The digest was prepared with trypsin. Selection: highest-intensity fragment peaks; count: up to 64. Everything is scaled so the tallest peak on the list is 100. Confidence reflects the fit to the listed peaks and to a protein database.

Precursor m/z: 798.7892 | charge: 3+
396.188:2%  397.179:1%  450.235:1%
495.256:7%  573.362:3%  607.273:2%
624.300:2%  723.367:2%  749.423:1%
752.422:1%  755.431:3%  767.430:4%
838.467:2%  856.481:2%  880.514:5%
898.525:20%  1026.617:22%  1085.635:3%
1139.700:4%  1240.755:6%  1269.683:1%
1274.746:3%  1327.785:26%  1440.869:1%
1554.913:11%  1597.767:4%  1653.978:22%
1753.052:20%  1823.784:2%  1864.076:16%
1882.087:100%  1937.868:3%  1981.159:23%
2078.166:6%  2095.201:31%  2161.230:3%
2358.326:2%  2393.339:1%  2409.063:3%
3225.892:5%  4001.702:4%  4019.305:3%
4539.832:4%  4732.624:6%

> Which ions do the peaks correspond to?
m/z 396.188: b(4)-H2O
m/z 495.256: b(5)-H2O
m/z 573.362: y(5)
m/z 624.300: b(6)-H2O
m/z 723.367: b(7)-H2O
m/z 880.514: y(8)-H2O
m/z 898.525: y(8)
m/z 1026.617: y(9)
m/z 1139.700: y(10)
m/z 1240.755: y(11)
m/z 1327.785: y(12)
m/z 1440.869: y(13)
m/z 1554.913: y(14)
m/z 1653.978: y(15)
m/z 1753.052: y(16)
m/z 1864.076: y(17)-H2O
m/z 1882.087: y(17)
m/z 1981.159: y(18)
m/z 2078.166: y(19)-NH3
m/z 2095.201: y(19)

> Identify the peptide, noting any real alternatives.
EGINVEVVNISTIKPLDEALIK
Est. probability: 99%

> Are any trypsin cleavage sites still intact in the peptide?
No missed sites.